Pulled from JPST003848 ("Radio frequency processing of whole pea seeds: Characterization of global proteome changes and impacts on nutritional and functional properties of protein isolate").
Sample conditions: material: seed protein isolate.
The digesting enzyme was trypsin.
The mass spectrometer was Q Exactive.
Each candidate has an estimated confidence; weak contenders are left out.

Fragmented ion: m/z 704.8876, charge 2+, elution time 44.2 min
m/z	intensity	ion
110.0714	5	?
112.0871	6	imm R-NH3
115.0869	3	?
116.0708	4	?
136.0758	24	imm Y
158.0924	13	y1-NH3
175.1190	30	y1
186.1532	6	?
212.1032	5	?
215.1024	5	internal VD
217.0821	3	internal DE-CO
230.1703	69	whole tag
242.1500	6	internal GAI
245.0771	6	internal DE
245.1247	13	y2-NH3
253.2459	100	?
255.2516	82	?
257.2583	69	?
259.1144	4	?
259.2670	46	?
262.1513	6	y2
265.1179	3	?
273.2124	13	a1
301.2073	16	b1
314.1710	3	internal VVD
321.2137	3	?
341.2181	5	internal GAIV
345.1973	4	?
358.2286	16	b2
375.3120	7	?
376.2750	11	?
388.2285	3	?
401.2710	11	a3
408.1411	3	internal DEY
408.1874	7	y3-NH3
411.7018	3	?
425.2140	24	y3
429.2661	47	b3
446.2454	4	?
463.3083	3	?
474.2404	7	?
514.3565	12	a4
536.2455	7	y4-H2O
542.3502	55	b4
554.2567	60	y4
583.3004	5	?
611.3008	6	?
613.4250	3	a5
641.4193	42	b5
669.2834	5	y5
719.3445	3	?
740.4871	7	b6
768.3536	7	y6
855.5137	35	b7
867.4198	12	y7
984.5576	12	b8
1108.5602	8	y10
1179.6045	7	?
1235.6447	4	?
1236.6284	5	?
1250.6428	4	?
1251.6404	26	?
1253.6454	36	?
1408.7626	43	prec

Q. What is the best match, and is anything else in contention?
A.
1) [TMT6plex]-AGAIVVDEYSR 99%

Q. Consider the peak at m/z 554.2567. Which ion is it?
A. m/z 554.2567 corresponds to y4, i.e. the last 4 residues (EYSR), charge 1+.

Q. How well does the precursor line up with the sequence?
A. From the calculated m/z, 704.8853, an error of +3.2 ppm follows.

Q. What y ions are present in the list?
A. y1, y2, y3, y4, y5, y6, y7 and y10.